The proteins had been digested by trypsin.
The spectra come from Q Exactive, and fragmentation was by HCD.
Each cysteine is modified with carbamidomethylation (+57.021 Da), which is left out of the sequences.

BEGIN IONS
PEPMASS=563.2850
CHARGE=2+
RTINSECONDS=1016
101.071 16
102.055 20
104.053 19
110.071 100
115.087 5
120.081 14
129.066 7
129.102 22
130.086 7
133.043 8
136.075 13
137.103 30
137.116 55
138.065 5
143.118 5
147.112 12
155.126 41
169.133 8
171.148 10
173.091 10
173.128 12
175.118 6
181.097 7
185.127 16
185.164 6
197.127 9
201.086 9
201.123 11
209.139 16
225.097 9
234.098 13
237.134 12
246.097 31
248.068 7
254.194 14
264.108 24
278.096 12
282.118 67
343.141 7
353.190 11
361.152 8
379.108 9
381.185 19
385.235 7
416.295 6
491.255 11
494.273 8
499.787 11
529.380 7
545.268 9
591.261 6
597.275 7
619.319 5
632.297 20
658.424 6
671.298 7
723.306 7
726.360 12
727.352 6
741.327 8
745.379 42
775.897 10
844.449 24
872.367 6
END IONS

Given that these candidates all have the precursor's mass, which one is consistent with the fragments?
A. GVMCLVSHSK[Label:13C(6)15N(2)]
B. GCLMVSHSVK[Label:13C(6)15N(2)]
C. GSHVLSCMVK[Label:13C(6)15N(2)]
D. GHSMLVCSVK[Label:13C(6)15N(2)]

Answer: C

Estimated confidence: very strong
Peak assignments: 104.053 M immonium, 110.071 H immonium, 133.043 C(cam) immonium, 137.116 y1-H2O, 155.126 y1, 173.128 internal LS-CO, 201.123 internal LS, 209.139 internal HV-CO, 225.097 internal SH, 237.134 internal HV, 248.068 internal SC, 254.194 y2, 264.108 b3-H2O, 282.118 b3, 343.141 internal LSC-H2O, 353.190 a4, 361.152 internal LSC, 379.108 internal SCM, 381.185 b4, 385.235 y3, 491.255 y8++, 494.273 b5, 545.268 y4, 632.297 y5, 741.327 b7, 745.379 y6, 844.449 y7, 872.367 b8